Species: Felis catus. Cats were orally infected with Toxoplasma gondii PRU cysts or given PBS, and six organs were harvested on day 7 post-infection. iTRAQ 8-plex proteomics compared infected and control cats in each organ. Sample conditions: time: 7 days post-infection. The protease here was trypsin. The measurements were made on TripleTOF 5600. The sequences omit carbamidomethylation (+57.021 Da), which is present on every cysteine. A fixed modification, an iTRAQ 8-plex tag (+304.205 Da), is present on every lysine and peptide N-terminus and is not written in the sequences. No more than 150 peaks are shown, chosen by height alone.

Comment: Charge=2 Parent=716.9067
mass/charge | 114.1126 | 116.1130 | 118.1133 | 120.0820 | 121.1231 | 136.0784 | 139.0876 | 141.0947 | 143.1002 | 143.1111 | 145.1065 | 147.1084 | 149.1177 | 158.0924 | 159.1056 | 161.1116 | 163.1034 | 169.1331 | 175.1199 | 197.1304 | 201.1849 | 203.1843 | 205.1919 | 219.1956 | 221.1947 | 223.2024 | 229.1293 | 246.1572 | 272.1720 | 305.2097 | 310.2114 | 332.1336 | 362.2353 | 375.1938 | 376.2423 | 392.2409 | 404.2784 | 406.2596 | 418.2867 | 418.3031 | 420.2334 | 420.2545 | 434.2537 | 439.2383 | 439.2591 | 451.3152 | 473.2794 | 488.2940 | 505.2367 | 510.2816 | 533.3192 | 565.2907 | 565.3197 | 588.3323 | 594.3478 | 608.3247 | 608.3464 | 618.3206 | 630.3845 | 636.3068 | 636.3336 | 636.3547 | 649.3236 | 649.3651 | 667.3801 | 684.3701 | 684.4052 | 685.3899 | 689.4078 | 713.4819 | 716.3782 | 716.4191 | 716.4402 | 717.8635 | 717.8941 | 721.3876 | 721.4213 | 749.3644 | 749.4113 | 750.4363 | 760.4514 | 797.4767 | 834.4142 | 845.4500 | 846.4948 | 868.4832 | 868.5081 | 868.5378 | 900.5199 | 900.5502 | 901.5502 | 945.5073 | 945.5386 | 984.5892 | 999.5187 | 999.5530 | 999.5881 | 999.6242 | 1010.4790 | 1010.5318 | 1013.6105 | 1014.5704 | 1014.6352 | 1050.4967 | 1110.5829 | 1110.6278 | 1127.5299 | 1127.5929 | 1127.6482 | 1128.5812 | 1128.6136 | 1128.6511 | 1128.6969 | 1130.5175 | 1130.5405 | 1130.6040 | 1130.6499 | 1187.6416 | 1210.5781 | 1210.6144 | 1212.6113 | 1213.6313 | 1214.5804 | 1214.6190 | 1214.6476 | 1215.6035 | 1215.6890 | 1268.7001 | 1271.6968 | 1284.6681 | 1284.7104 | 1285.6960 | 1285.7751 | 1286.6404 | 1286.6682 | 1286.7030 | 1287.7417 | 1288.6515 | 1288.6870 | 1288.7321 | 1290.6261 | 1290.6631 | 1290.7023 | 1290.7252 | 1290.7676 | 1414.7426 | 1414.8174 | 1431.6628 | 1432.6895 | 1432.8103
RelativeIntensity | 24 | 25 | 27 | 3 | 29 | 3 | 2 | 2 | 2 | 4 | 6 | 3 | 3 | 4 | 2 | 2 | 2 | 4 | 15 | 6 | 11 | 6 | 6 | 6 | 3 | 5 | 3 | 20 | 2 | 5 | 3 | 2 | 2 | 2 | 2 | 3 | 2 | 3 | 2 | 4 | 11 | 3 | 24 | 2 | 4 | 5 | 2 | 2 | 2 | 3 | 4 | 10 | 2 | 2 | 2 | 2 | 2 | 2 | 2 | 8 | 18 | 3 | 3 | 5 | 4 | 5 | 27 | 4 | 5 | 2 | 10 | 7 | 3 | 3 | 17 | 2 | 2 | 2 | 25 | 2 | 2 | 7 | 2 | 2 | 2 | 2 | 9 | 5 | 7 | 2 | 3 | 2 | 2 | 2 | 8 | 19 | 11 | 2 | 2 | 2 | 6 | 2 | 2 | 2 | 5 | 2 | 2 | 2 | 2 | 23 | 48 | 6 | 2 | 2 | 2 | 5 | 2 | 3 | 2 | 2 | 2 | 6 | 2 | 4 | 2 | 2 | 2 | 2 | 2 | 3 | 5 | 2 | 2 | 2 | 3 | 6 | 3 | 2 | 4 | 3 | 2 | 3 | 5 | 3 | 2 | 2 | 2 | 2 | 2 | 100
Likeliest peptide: EMAIPVLEAR
Confidence: near certain, 99%
Modifications: only the fixed ones
Chemical formula: C56[13C]7H109N16[15N]O18S
Intensity explained: 43%
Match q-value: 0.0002
Organism: Felis catus
Measured neutral mass: 1431.799 Da
Interpreted peaks:
114.1126: tag reporter
116.1130: tag reporter
118.1133: tag reporter
158.0924: y1-NH3
175.1199: y1
229.1293: y2-NH3
246.1572: y2
305.2097: tag ion
310.2114: IPV internal
375.1938: y3
406.2596: a1
434.2537: b1
565.2907: b2
608.3247: a3
618.3206: b3-H2O
636.3336: b3
667.3801: y6-NH3
684.4052: y6
721.4213: a4
749.4113: b4
797.4767: y7
868.5378: y8
945.5386: b6
999.5530: y9
1187.6416: b8
1432.8103: precursor